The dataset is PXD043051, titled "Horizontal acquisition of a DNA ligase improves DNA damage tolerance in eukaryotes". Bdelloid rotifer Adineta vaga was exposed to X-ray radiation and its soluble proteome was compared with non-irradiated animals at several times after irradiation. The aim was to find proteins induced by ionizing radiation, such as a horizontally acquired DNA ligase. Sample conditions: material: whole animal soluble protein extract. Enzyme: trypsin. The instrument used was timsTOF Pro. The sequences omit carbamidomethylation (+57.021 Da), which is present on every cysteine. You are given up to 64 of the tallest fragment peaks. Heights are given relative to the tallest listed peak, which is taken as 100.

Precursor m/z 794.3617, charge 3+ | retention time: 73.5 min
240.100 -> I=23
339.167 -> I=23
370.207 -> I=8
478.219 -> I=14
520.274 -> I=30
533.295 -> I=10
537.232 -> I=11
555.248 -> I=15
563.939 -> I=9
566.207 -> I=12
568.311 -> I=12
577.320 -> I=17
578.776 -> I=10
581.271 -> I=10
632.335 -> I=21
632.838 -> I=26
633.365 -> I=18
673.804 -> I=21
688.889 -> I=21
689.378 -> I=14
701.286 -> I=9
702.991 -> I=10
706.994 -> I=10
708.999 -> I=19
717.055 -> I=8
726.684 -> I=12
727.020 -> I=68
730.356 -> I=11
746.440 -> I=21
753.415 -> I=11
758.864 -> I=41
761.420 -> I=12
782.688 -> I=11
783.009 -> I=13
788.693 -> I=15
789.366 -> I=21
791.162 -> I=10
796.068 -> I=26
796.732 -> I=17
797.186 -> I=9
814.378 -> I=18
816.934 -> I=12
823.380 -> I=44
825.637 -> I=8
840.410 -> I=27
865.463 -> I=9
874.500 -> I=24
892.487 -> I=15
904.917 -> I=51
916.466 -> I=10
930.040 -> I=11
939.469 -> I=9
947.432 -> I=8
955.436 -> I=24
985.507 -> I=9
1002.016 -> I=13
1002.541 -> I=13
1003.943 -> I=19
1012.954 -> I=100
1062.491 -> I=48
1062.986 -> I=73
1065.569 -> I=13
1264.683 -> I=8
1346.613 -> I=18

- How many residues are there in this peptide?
  Peptide length = 20 residues.

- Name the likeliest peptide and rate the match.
  1. EQVDTYEGIYDEVSKFDDTK, very high

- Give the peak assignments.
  [(240.10, "b2-H2O"), (339.17, "b3-H2O"), (478.22, "y4"), (555.25, "b5-H2O"), (673.80, "y11^2+"), (730.36, "y12^2+"), (758.86, "y13^2+"), (788.69, "parent-NH3^3+"), (814.38, "y14-H2O^2+"), (823.38, "y14^2+"), (840.41, "y7"), (904.92, "y15^2+"), (939.47, "y8"), (955.44, "y16^2+"), (1003.94, "y17-H2O^2+"), (1012.95, "y17^2+"), (1062.49, "y18^2+"), (1062.99, "y18^2+ isotope"), (1346.61, "y11")]

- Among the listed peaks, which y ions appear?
  y4, y7, y8, y11, y12, y13, y14, y15, y16, y17 and y18.

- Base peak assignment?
  m/z 1012.954 = y17^2+; the last 17 residues (DTYEGIYDEVSKFDDTK), charge 2+.